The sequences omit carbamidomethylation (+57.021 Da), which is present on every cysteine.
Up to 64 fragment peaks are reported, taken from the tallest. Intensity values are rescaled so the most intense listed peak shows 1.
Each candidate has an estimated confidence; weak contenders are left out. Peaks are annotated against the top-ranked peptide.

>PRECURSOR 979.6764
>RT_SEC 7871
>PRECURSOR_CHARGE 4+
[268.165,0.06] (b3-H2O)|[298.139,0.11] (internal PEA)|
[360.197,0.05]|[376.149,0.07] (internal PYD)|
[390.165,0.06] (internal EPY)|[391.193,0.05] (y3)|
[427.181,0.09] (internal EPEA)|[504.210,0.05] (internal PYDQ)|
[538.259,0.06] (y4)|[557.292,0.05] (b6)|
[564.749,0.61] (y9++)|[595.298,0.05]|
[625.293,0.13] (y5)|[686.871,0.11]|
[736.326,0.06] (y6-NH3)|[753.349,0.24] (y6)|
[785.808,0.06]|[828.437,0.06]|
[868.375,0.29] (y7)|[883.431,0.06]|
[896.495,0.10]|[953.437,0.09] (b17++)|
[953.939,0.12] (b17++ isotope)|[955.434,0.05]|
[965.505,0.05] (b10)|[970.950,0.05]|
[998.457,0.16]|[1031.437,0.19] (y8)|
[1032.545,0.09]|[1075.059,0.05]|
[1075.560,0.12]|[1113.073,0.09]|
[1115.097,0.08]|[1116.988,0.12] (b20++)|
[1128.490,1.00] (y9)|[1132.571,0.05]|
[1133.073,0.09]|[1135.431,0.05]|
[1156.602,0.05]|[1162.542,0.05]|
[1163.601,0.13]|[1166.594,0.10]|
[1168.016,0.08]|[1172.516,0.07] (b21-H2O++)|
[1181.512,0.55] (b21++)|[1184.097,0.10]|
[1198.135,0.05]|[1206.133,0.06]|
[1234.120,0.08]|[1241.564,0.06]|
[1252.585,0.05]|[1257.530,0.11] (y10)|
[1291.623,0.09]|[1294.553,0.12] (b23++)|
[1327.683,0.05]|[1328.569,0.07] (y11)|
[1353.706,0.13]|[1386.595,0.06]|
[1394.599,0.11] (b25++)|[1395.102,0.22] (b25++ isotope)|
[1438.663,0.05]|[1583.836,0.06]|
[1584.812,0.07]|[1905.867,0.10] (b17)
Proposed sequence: ITAAEALAHSYFSQYHDPDDEPEAEPYDQSFESR
Match confidence: very likely
PTMs: none
Elemental formula: C172H239N43O63
Calculated mass: 3914.6820 Da
Mass error: -1.4 ppm
Backbone bonds with an ion: 14 of 33
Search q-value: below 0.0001
Source protein: mitogen-activated protein kinase (MAPK14, A0A671YQQ8)
Position in protein: 303-336
Protein's organism: Sparus aurata

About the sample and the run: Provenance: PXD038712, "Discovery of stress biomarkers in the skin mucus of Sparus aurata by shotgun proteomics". The sample was obtained from Sparus aurata. Conditions of this sample: material: skin mucus; treatment: hypoxia. Cleaved with trypsin. Mass spectrometer: Q Exactive.